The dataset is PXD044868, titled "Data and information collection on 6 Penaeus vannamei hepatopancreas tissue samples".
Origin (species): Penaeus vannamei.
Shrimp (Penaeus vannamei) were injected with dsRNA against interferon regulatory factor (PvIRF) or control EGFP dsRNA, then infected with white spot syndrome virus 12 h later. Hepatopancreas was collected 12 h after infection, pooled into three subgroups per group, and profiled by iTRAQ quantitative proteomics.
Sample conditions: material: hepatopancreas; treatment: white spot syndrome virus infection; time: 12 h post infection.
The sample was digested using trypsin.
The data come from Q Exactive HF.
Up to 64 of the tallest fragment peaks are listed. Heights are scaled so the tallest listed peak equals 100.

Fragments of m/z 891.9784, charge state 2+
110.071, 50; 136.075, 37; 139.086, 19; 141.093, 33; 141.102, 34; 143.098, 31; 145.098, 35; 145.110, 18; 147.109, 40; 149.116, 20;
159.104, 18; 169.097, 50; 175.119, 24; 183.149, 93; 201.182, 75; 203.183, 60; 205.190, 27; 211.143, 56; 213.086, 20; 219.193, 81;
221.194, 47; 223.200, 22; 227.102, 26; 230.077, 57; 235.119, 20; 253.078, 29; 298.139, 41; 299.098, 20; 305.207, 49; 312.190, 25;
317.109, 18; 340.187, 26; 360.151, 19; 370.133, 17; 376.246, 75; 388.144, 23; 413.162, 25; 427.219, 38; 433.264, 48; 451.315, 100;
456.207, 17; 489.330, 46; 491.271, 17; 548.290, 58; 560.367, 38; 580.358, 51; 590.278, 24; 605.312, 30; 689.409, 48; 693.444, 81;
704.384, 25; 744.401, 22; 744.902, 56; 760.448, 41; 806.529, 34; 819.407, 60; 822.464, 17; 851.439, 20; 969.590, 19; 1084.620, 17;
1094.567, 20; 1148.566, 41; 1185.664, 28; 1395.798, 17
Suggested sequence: SDGGAPITDYIIEK[iTRAQ8plex], 99%
Elemental formula: C72[13C]7H127N18[15N]O27; Calculated monoisotopic mass: 1781.9354 Da; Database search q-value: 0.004; Observed mass: 1781.942 Da; Residues whose order the peaks leave open: S1-G4, P6-I7
Assignments: imm. Y at 136.075 | int DGG at 230.077 | b4-H2O at 299.098 | int PIT at 312.190 | b4 at 317.109 | a5 at 360.151 | b5-H2O at 370.133 | b5 at 388.144 | int PITD at 427.219 | y1 at 451.315 | y2 at 580.358 | int PITDY at 590.278 | y3 at 693.444 | y4 at 806.529 | y5 at 969.590 | y6 at 1084.620 | y7 at 1185.664 | y9 at 1395.798